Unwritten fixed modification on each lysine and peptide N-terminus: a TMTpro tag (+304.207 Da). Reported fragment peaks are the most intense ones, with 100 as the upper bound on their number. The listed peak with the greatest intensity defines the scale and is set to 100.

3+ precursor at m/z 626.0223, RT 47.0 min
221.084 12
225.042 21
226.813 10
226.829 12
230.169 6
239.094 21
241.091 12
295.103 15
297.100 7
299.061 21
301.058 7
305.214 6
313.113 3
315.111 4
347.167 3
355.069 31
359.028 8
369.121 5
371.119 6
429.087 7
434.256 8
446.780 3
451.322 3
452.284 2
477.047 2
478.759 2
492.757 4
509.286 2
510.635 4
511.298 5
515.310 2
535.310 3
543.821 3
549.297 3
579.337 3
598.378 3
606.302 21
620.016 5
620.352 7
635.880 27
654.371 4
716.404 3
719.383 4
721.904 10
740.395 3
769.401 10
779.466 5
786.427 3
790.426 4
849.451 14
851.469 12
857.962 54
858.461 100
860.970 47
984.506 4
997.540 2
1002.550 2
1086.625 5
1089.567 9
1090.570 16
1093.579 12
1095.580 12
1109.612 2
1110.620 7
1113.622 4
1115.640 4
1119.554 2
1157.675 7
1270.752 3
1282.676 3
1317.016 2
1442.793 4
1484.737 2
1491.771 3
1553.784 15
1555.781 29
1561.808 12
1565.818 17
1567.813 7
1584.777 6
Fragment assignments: y3 (347.167); y4 (779.466); y5++ (446.780); y6++ (515.310); y7 (1086.625); y7++ (543.821); y8 (1157.675); y8++ (579.337); y9 (1270.752); y9++ (635.880); y11 (1442.793); y11++ (721.904); b1 (434.256); b3 (606.302); b4 (719.383); b5 (790.426); b7 (984.506); b7++ (492.757); b8++ (549.297); b11++ (851.469); y7-NH3++ (535.310); parent-H2O+++ (620.016); parent-NH3+++ (620.352); tag ion (305.214)
Plausible peptides:
1) EGDIAGHLKGDR (very strong, 99%)
Modifications: only the fixed ones
Monoisotopic mass: 1875.0460 Da
Mass error: -0.5 ppm
Matched intensity: 20%
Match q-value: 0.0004
Taxon: Bdellovibrio bacteriovorus
Precursor neutral mass: 1875.045 Da
Stretches of unproven order: G2-D3, G10-D11

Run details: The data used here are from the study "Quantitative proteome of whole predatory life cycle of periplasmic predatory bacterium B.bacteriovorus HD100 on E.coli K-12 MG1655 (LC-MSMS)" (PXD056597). The sample was sourced from Bdellovibrio bacteriovorus HD100. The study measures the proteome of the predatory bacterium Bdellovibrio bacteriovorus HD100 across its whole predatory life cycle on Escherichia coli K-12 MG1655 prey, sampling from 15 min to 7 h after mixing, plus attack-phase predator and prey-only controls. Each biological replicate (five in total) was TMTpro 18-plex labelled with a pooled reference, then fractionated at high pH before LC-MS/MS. Experimental condition: strain: HD100 and K-12 MG1655; material: cell pellet; genotype: wild type; medium: Ca/HEPES buffer. Digestion enzyme: trypsin. Instrument | Orbitrap Fusion Lumos.